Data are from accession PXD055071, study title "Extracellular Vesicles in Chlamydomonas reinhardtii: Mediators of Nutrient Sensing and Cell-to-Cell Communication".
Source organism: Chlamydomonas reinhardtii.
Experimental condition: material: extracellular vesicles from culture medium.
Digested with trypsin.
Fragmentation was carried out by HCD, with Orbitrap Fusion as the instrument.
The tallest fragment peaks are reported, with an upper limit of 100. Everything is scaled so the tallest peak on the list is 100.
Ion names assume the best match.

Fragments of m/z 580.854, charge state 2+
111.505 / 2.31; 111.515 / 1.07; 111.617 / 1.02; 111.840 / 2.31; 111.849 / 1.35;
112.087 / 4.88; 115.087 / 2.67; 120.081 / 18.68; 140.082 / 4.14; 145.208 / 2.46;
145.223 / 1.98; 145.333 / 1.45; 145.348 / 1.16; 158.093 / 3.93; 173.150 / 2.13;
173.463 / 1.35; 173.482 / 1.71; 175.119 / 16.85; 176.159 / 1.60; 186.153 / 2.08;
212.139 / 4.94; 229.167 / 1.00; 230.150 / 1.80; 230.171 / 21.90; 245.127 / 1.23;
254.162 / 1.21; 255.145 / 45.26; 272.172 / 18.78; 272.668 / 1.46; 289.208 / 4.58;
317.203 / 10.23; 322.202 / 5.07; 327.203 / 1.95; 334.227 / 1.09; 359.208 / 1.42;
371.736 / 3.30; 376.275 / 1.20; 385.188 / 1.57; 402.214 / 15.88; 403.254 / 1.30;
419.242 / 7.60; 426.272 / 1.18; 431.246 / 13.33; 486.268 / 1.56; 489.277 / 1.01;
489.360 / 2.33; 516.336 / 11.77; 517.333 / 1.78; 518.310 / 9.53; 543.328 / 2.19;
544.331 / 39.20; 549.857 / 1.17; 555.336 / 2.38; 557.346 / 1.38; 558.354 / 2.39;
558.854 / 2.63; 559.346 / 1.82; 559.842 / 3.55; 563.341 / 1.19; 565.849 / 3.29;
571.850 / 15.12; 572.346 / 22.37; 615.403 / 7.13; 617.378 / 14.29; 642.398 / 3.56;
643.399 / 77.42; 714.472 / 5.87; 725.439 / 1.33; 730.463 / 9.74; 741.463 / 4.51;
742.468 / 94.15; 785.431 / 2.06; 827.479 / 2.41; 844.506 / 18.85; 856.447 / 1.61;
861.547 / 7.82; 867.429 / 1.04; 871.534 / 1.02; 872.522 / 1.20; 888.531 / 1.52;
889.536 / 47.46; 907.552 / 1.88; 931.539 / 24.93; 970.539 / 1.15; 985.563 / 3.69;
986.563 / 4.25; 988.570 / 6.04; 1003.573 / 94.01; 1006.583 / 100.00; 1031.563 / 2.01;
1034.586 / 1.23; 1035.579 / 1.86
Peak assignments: 175.119: y1 +R, 272.172: y2 +P, 419.242: y3 +F, 518.310: y4 +V, 617.378: y5 +V, 730.463: y6 +L, 844.506: y7 +N, 317.203: b1 +[TMT6plex]-S, 431.246: b2 +N, 544.331: b3 +L, 643.399: b4 +V, 742.468: b5 +V, 889.536: b6 +F, 158.093: y1-NH3, 254.162: y2-H2O, 255.145: y2-NH3, 402.214: y3-NH3, 827.479: y7-NH3, 725.439: b5-NH3, 871.534: b6-H2O, 289.208: a1, 403.254: a2, 516.336: a3, 615.403: a4, 714.472: a5, 861.547: a6, 571.850: prec-H2O^2+, 572.346: prec-NH3^2+, 245.127: int FP, 327.203: int NLV, 426.272: int NLVV, 112.087: R-NH3 immonium, 120.081: F immonium, 230.171: cleaved tag
Possible identities:
  [TMT6plex]-SNLVVFPR | secure
Formula: C51[13C]4H90N13[15N]O13
Calculated monoisotopic mass: 1159.6916 Da
Bond coverage: 7 of 7
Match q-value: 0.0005
Protein's organism: Chlamydomonas reinhardtii
Order not shown by the fragments: none